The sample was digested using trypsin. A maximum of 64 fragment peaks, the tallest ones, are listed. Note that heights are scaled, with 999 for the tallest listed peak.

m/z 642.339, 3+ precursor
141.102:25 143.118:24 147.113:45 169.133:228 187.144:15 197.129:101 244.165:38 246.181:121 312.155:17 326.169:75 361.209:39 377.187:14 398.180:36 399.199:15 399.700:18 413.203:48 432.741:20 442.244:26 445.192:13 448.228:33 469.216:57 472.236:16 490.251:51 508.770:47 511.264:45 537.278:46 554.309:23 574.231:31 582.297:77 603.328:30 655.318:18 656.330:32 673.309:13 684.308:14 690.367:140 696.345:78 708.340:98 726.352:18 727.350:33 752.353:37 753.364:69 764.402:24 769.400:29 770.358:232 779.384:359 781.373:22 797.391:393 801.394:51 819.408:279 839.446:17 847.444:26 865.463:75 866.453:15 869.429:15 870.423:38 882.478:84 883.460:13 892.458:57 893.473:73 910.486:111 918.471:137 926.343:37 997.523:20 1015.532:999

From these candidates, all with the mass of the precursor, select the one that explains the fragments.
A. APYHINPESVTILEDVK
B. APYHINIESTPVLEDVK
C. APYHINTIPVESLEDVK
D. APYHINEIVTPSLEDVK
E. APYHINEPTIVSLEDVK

C, peptide APYHINTIPVESLEDVK. b and y ions that find a matching peak: 8 for A, 8 for B, 15 for C, 10 for D and 10 for E.

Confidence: near certain, 99%
Peak identities:
141.102 a2
147.113 y1
169.133 int. PV-CO
197.129 int. PV
246.181 y2
326.169 int. PVE
361.209 y3
398.180 int. PYH
399.199 b7^2
413.203 int. PVES
445.192 int. SLED
469.216 b4
472.236 y4-H2O
490.251 y4
511.264 int. PYHI
554.309 a5
582.297 b5
603.328 y5
690.367 y6
696.345 b6
726.352 int. PYHINT
769.400 a7
779.384 b7-H2O
797.391 b7
801.394 y7-H2O
819.408 y7
882.478 a8
892.458 b8-H2O
910.486 b8
918.471 y8
997.523 y9-H2O
1015.532 y9